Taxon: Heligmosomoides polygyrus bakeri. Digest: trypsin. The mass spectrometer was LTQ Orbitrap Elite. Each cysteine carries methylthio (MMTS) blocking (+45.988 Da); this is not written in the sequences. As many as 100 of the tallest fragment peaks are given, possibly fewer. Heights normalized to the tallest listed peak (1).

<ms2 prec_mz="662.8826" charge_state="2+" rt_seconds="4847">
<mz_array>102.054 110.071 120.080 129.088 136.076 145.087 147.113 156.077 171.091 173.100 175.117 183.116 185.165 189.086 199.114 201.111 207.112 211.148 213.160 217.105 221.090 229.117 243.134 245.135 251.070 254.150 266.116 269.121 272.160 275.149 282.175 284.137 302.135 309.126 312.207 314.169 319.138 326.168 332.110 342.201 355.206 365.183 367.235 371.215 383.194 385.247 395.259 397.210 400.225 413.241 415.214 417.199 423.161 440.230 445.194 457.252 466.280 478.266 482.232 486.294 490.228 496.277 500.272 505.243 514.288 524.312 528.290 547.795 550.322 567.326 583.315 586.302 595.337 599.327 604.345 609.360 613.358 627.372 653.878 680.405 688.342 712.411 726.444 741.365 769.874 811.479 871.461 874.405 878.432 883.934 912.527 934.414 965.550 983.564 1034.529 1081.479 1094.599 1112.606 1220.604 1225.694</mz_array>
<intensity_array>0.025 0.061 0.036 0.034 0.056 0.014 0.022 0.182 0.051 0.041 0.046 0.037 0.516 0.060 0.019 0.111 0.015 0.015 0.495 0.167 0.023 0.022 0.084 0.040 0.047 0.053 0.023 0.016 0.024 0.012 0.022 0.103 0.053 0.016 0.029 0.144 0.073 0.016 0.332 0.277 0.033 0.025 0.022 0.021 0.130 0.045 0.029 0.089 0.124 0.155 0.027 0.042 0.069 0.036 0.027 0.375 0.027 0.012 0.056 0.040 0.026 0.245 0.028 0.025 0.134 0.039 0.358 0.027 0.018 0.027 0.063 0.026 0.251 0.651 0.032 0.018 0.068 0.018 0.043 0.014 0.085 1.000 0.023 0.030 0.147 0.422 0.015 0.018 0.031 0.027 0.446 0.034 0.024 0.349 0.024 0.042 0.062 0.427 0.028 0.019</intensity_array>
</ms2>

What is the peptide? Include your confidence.
VLEATVIAAGPGAR [0.99]

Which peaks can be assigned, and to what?
712.411: y8 | 599.327: y7 | 185.165: a2 | 213.160: b2 | 912.527: y10 | 1112.606: y12 | 811.479: y9 | 457.252: y5 | 528.290: y6 | 983.564: y11 | 342.201: b3 | 496.277: b5-H2O | 413.241: b4 | 314.169: internal-LEA | 514.288: b5 | 243.134: internal-LE | 613.358: b6 | 1094.599: y12-H2O | 302.135: internal-EAT | 254.150: internal-ATV-H2O | 175.117: y1 | 385.247: a4 | 653.878: prec-H2O++ | 486.294: a5 | 440.230: y5-NH3 | 604.345: y13-H2O++ | 102.054: immonium E | 965.550: y11-H2O | 272.160: internal-ATV | 726.444: b7 | 1225.694: y13